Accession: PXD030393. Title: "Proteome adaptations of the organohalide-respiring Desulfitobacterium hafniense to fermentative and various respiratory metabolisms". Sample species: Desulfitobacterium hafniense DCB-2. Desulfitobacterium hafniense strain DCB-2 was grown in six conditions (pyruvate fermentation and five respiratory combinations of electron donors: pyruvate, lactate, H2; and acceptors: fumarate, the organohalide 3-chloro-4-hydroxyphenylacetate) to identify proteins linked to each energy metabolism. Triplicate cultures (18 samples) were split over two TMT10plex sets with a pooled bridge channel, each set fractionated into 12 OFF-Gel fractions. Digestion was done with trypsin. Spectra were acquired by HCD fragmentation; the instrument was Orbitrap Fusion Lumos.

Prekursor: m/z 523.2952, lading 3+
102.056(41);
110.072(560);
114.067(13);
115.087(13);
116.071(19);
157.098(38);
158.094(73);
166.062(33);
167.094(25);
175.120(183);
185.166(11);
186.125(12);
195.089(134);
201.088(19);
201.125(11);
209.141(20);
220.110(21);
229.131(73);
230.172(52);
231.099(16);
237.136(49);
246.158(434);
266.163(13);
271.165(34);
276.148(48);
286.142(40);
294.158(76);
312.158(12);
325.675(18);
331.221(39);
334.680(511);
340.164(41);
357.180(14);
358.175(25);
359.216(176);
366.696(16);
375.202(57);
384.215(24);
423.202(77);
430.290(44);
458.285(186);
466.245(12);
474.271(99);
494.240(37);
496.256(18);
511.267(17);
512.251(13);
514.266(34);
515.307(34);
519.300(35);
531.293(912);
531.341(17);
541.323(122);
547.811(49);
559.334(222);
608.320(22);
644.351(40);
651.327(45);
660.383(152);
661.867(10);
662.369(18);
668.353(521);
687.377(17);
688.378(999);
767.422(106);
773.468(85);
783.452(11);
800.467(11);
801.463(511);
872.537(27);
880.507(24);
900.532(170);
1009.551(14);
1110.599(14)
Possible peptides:
  (+229.16)-EVTELVHGVEAR 0.99
Modifications: a TMT 6/10/11-plex tag on the N-terminus | Formula: C65[13C]4H115N18[15N]O22 | Precursor error: +4.4 ppm | Matched intensity: 93% | Bonds covered: 11 of 11 | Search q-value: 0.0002 | From protein: Tyrosine--tRNA ligase (tyrS, B8G0N6) | Taxon: Desulfitobacterium hafniense | Measured neutral mass: 1566.864 Da | Stretches of unproven order: none
Labelled peaks: [(688.378, "b4"), (531.293, "y5"), (110.072, "imm H"), (668.353, "y6"), (334.680, "y6 2+"), (801.463, "b5"), (246.158, "y2"), (559.334, "b3"), (458.285, "b2"), (175.120, "y1"), (359.216, "b1"), (900.532, "b6"), (660.383, "a4"), (195.089, "HG internal"), (541.323, "b3-H2O"), (767.422, "y7"), (474.271, "y4"), (773.468, "a5"), (423.202, "HGVE internal"), (294.158, "VHG internal"), (229.131, "y2-NH3"), (158.094, "y1-NH3"), (375.202, "y3"), (230.172, "cleaved tag"), (547.811, "b8 2+"), (237.136, "VH internal"), (651.327, "y6-NH3"), (430.290, "a2"), (102.056, "imm E"), (286.142, "GVE internal"), (331.221, "a1"), (157.098, "GV internal"), (519.300, "b7 2+"), (514.266, "y5-NH3"), (872.537, "a6"), (358.175, "y3-NH3"), (167.094, "HG-CO internal"), (880.507, "y8"), (384.215, "y7 2+"), (209.141, "VH-CO internal"), (201.088, "EA internal"), (325.675, "y6-H2O 2+"), (531.341, "a3"), (231.099, "TE internal"), (357.180, "GVEA internal"), (1110.599, "y10"), (1009.551, "y9"), (201.125, "VT internal"), (783.452, "b5-H2O"), (661.867, "b10 2+")]